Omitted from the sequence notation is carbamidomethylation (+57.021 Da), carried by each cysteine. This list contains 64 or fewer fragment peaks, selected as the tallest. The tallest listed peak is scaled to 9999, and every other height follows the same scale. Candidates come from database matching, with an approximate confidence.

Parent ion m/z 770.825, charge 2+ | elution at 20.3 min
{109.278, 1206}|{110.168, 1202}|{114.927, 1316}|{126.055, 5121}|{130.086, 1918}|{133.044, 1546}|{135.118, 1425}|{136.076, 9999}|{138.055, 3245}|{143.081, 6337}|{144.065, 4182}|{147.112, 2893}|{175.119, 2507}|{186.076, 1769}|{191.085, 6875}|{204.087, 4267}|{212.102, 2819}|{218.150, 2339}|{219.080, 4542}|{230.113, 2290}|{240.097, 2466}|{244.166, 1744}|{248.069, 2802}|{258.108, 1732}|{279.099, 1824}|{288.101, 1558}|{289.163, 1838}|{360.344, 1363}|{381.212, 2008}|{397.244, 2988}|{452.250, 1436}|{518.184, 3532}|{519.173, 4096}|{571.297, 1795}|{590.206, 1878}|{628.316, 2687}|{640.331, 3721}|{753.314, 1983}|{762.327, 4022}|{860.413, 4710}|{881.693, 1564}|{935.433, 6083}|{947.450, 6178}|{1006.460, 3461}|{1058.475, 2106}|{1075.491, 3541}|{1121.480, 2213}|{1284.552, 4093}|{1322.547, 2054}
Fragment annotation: 147.112: y1, 218.150: y2, 381.212: y3, 452.250: y4, 640.331: y6, 860.413: y8, 947.450: y9, 1075.491: y10, 219.080: b2, 130.086: y1-NH3, 1058.475: y10-NH3, 288.101: b3-H2O, 191.085: a2, 133.044: imm C(cam), 136.076: imm Y
What it could be:
* SMSCQSGYSTAYAK (99%)
Molecular formula: C63H97N17O24S2 | Intensity explained: 37% | Cleavages seen: 9 of 13 | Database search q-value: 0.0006 | Termini: one end was not made by the enzyme

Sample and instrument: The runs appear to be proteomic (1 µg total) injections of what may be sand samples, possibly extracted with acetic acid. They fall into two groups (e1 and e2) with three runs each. Digested with trypsin. Frag. method: HCD.